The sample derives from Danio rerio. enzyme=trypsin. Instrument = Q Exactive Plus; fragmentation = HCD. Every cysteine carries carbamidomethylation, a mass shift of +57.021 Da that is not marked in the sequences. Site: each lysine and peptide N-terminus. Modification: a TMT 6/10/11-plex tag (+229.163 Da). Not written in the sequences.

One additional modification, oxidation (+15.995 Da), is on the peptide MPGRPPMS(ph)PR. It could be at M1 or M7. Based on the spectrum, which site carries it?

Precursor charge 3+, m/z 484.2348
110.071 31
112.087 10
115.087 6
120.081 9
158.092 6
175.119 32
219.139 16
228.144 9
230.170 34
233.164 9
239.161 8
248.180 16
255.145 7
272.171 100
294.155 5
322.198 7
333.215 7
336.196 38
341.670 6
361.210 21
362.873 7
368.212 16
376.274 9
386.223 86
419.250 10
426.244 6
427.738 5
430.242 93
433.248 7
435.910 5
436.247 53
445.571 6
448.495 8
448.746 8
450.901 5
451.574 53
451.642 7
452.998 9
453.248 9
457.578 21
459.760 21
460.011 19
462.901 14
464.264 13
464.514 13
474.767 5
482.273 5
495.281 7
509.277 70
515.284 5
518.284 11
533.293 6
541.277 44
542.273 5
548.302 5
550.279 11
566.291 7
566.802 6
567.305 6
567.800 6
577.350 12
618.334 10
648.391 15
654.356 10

A fit to b4²⁺ at 336.196, b1 at 361.210 and b6²⁺ at 433.248 is obtained with M7 and not with M1. The location is M7: MPGRPPM(ox)S(ph)PR.

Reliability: high, 99%
Labelled peaks: 112.09 (imm R-NH3), 158.09 (y1-NH3), 175.12 (y1), 230.17 (intact tag), 255.15 (y2-NH3), 272.17 (y2), 333.22 (a1), 336.20 (b4²⁺), 341.67 (y6-H3PO4²⁺), 361.21 (b1), 433.25 (b6²⁺), 451.57 (prec-H3PO4³⁺), 462.90 (prec-CH4SO³⁺), 515.28 (b3), 541.28 (b8-H3PO4²⁺), 654.36 (b4-NH3)